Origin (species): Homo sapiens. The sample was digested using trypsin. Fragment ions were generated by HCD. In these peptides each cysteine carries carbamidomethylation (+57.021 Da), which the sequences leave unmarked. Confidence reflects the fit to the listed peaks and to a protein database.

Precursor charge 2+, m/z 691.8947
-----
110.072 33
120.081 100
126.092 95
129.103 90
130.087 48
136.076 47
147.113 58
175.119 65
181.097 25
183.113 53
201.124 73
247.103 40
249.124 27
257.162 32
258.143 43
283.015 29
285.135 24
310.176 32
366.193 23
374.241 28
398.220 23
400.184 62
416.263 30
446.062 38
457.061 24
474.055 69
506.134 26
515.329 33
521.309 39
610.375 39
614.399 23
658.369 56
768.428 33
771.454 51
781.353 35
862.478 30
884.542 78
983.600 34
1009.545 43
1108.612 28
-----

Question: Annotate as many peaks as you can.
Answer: 147.113 y1+ +K, 374.241 y3+ +VQ, 521.309 y4+ +F, 658.369 y5+ +H, 771.454 y6+ +L, 884.542 y7+ +L, 983.600 y8+ +V, 400.184 b4+, 862.478 b8+, 1009.545 b9+ +F, 1108.612 b10+ +V, 129.103 y1-H2O+, 130.087 y1-NH3+, 257.162 y2-H2O+, 258.143 y2-NH3+, 285.135 HF internal, 398.220 LHF internal, 110.072 Imm-H, 120.081 Imm-F

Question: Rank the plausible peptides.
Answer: [Acetyl]-GGDKVLLHFVQK
Chance of being right: 0.99
Runners-up: nothing close

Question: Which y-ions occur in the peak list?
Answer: y1, y3, y4, y5, y6, y7 and y8.

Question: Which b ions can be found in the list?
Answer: b4, b8, b9 and b10.